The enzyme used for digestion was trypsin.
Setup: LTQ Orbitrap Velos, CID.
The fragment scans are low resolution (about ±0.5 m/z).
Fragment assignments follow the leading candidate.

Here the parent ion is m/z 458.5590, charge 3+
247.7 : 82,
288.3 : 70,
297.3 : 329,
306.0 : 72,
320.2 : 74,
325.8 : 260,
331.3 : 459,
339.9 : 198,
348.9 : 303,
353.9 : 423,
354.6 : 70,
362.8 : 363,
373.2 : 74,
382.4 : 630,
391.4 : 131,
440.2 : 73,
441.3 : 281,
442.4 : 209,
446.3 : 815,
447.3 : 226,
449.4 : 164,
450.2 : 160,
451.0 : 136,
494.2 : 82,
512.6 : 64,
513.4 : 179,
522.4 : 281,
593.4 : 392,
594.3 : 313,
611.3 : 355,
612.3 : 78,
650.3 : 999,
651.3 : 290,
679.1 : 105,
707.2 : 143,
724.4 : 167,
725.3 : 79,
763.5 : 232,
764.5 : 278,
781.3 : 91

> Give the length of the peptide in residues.
Number of residues: 12.

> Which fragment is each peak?
331.3 is y3 | 446.3 is y4 | 593.4 is y5 | 650.3 is y6 | 325.8 is y6 2+ | 763.5 is y7 | 382.4 is y7 2+ | 611.3 is b5 | 724.4 is b6 | 362.8 is b6 2+ | 781.3 is b7 | 391.4 is b7 2+ | 522.4 is b9 2+ | 494.2 is b4-H2O | 353.9 is b6-H2O 2+ | 513.4 is b9-H2O 2+ | 447.3 is y4 isotope | 612.3 is b5 isotope | 651.3 is y6 isotope | 725.3 is b6 isotope

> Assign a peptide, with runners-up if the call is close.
{"QMHDVLGFDGVR": "confident"}

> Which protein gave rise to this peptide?
FAD/NAD(P)-binding domain-containing protein (BN1708_007387, A0A0G4MM30), residues 77 to 88 (not unique: other genes encoding it, 2).